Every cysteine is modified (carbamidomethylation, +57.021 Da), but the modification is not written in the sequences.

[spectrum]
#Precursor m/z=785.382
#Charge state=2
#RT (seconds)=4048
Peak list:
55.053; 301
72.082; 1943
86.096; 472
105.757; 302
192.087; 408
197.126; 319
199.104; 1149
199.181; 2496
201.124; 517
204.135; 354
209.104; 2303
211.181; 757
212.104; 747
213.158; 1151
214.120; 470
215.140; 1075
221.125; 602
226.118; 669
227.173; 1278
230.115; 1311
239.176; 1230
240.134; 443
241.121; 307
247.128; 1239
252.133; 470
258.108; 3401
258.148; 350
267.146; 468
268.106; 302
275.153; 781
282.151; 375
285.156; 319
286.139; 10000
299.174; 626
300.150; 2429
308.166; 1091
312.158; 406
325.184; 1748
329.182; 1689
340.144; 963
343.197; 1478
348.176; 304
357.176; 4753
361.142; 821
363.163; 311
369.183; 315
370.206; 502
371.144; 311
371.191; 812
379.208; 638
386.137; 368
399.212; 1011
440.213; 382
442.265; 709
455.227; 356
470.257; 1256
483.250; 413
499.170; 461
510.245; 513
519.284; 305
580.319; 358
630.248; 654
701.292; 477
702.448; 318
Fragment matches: 247.128 (y2 +DL) | 630.248 (y5 +HMD) | 701.292 (y6 +A) | 286.139 (b3 +VAD) | 357.176 (b4 +A) | 470.257 (b5 +L) | 258.148 (a3) | 329.182 (a4) | 442.265 (a5) | 258.108 (internal ADA) | 325.184 (internal LTQ-H2O) | 340.144 (internal AHM) | 343.197 (internal LTQ) | 370.206 (internal QAVA) | 371.191 (internal ADAL) | 379.208 (internal AVAH) | 72.082 (immonium V) | 86.096 (immonium L/I)
Top candidate: VADALTQAVAHMDDL (prob. 60%)

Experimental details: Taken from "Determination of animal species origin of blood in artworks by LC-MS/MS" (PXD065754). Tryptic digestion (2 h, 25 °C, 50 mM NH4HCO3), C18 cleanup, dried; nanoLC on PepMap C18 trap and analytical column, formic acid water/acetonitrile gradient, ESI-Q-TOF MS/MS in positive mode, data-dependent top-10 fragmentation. Sample conditions: extract: tryptic peptide digest. The digestion used trypsin. Instrument: timsTOF HT.